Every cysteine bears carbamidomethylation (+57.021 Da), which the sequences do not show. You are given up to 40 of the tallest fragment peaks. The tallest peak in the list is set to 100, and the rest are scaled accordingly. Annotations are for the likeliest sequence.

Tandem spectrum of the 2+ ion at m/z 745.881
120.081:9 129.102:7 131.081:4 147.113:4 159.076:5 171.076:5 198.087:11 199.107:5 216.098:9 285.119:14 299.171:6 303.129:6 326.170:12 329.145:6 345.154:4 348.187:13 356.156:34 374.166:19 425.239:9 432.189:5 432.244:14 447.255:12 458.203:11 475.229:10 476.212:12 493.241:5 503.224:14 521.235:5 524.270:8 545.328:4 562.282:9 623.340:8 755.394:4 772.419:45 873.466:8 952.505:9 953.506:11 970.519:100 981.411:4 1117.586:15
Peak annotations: immonium F 120.081 | y1-H2O 129.102 | a2 131.081 | y1 147.113 | b2 159.076 | int(NT-H2O) 198.087 | int(PT) 199.107 | int(NT) 216.098 | int(SNT-H2O) 285.119 | int(SNT) 303.129 | int(PLD) 326.170 | y3 348.187 | b4-H2O 356.156 | b4 374.166 | int(PLDV) 425.239 | y4 447.255 | a5 493.241 | b5-H2O 503.224 | b5 521.235 | int(PTPLD) 524.270 | y5 562.282 | int(PTPLDV) 623.340 | y7-NH3 755.394 | y7 772.419 | y8 873.466 | y9-H2O 952.505 | y9 970.519 | y10 1117.586
Assignment: ASNTFPTPLDVSNK
Conf.: 0.99
Formula: C65H103N17O23 | Bonds covered: 9 of 13 | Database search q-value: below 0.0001 | Measured neutral mass: 1489.747 Da | Order not fixed by the main ion series: A1-S2, N3-T4, P8-L9, S12-N13

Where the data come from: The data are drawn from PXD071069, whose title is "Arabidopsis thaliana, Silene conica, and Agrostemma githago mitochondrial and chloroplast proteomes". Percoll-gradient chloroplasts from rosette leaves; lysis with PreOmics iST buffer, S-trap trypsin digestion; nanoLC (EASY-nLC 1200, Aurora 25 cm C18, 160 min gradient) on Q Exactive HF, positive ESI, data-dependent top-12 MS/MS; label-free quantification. Sample details: organism: Arabidopsis thaliana; strain: Col-0; material: purified chloroplasts from rosette leaves; time: about 9 weeks after sowing; medium: potting mix, short day (10 h light); extract: PreOmics iST lysis, S-trap tryptic digest. The protease used was trypsin. Precursors were fragmented using HCD; instrument: Q Exactive HF.